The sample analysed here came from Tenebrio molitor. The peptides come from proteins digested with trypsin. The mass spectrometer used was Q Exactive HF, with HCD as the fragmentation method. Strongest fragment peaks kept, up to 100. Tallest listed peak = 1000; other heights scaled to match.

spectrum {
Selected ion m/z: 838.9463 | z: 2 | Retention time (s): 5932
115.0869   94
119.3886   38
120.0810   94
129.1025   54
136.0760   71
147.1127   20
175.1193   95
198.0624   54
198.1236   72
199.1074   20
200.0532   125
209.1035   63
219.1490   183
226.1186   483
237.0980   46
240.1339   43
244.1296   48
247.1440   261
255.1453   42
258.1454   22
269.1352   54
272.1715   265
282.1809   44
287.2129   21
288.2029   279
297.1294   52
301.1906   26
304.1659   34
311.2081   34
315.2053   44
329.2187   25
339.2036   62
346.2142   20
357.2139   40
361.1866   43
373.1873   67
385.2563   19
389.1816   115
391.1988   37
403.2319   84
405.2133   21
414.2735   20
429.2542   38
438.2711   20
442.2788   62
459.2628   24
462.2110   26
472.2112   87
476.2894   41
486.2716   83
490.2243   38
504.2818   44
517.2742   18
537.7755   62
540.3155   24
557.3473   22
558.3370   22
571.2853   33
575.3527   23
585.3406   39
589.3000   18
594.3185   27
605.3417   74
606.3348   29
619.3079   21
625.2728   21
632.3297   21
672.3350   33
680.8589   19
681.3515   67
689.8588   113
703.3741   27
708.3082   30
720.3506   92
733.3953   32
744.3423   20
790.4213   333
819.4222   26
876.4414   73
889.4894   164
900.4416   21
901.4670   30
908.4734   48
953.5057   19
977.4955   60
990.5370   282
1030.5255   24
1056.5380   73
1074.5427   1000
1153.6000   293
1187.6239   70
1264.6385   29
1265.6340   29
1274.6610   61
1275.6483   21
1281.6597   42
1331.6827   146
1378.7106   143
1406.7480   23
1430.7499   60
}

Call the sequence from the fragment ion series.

Precursor at m/z 838.9463 and 2+, hence neutral mass 1675.878 Da.

Start at 19.018 (water plus a proton) and follow the y series from the C-terminus:
y1 175.1193: +156.1015 = R
y2 288.2029: +113.0836 = L/I
y(n) 619.3079: +331.1050 = a stretch of undetermined residues
y(n) 720.3506: +101.0427 = T
y(n) 819.4222: +99.0716 = V
y(n) 876.4414: +57.0192 = G
y(n) 977.4955: +101.0541 = T
y(n) 1074.5427: +97.0472 = P
y(n) 1187.6239: +113.0812 = L/I
y(n) 1331.6827: +144.0588 = possibly G + S (order not shown)
y(n) 1430.7499: +99.0672 = V
MH+ - last y ion: 246.14 = possibly F + V (order not shown)

The b-ion series, read from the N-terminus, with a start of 1.007 (one proton):
b2 247.1440: +246.1367 = possibly F + V (order not shown)
b3 346.2142: +99.0702 = V
b4 403.2319: +57.0177 = G
b(n) 1274.6610: +871.4291 = a stretch of undetermined residues
From the last b ion to the whole peptide (MH+ - H2O): 384.21 = a stretch of undetermined residues

Given the precursor mass, the b ion at 403.2319 and the y ion at 1187.6239 break bonds that are 87.04 apart: S
Given the precursor mass, the b ion at 1274.6610 and the y ion at 619.3079 break bonds that are 216.08 apart: possibly D + T, or E + S (order not shown)
Given the precursor mass, the b ion at 1274.6610 and the y ion at 288.2029 break bonds that are 115.03 apart: D

So far the sequence reads {246.1367}VGSLPTGVT{216.08}DLR, with masses in place of the unread parts. L stands for leucine or isoleucine, which have the same mass.

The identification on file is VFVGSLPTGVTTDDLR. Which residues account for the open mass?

VF accounts for the 246.1367 gap (calc. 246.137).
TD accounts for the 216.08 gap (calc. 216.075).
The whole peptide comes to 1675.878 Da, against 1675.878 measured.

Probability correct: 99%
Labelled peaks:
y_1 175.12
y_2 288.20
y_5 619.31
y_6 720.35
y_7 819.42
y_8 876.44
y_9 977.50
y_10 1074.54
y_10++ 537.78
y_11 1187.62
y_11++ 594.32
y_13 1331.68
y_14 1430.75
b_2 247.14
b_3 346.21
b_4 403.23
b_13 1274.66
y_10-H2O 1056.54
b_6-H2O 585.34
a_2 219.15
internal-VGS-H2O 226.12
internal-GSL-H2O 240.13
internal-VGS 244.13
internal-GSL 258.15
internal-FVG 304.17
internal-VGSL 357.21
internal-FVGS 391.20
Imm-F 120.08